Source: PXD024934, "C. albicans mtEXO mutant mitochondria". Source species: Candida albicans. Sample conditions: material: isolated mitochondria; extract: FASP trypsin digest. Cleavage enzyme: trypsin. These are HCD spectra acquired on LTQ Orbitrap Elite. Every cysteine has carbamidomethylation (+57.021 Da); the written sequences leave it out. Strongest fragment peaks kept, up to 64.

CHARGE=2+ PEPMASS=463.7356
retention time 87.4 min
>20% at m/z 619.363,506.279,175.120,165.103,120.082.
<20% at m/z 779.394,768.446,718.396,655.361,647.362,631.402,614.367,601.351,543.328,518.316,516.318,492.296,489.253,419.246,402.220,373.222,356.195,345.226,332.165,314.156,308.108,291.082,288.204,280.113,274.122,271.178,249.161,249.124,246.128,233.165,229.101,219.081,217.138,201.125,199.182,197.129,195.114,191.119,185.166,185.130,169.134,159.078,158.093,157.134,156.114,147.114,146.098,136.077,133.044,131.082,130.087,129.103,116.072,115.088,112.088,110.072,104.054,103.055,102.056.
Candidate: FCISMLR, 99%
Chemical formula: C40H67N11O10S2
Error: +5.7 ppm
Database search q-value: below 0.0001
Species: Candida albicans
Observed mass: 925.457 Da
Fragment assignments:
104.054	imm M
112.088	imm R-NH3
120.082	imm F
133.044	imm C(cam)
158.093	y1-NH3+
175.120	y1+
201.125	IS internal
219.081	SM internal
246.128	CI-CO internal
271.178	y2-NH3+
274.122	CI internal
280.113	a2+
288.204	y2+
308.108	b2+
314.156	ISM-H2O internal
332.165	ISM internal
402.220	y3-NH3+
419.246	y3+
489.253	y4-NH3+
506.279	y4+
601.351	y5-H2O+
619.363	y5+
779.394	y6+